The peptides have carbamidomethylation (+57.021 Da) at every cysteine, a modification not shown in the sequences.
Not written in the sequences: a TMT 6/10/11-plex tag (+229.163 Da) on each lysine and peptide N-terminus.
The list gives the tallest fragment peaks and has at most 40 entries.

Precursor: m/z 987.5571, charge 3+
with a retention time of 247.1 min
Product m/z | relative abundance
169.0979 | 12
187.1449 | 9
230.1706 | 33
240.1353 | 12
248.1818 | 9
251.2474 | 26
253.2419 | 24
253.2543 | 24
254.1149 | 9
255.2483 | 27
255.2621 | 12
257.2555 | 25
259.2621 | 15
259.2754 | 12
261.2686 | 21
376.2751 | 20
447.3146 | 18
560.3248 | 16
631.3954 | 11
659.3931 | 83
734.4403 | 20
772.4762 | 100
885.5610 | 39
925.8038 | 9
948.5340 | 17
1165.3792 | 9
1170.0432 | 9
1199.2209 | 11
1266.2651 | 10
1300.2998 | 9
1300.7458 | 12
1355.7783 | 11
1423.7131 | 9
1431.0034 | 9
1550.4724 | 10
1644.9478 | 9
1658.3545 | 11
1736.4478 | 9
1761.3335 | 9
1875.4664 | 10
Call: VGSSVIITCTIVSNPAAIDVTWAK
Estimated confidence: strong
Also possible: n/a
PTMs: only the fixed ones
Chemical formula: C127[13C]8H224N30[15N]2O39S
Mass error: +1.2 ppm
Explained intensity: 53%
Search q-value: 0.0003
From protein: Hemicentin (MGAL_10B047027, A0A8B6FU41)
Protein positions: 2167-2190
Residues the ladder does not order: V1-S4, T8-N14, P15-I18, D19-V20, T21-W22
Annotation: int(PA) = 169.0979 | tag ion = 230.1706 | int(PAA) = 240.1353 | y1+ = 376.2751 | y2+ = 447.3146 | b4+ = 560.3248 | a5+ = 631.3954 | b5+ = 659.3931 | y4+ = 734.4403 | b6+ = 772.4762 | b7+ = 885.5610 | y6+ = 948.5340 | y10+ = 1300.7458

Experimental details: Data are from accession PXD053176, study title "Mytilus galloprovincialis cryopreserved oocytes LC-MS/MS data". organism=Mytilus galloprovincialis. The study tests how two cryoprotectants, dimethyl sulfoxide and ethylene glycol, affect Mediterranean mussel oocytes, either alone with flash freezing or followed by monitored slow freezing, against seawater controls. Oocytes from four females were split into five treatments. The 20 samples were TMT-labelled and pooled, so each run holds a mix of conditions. Sample details: material: oocytes; multiplexed conditions: seawater control, DMSO 1.5 M, ethylene glycol 1.5 M, each cryoprotectant with flash freezing or monitored slow freezing; fraction: 8. Digested with trypsin. Acquisition was done on LTQ Orbitrap Elite.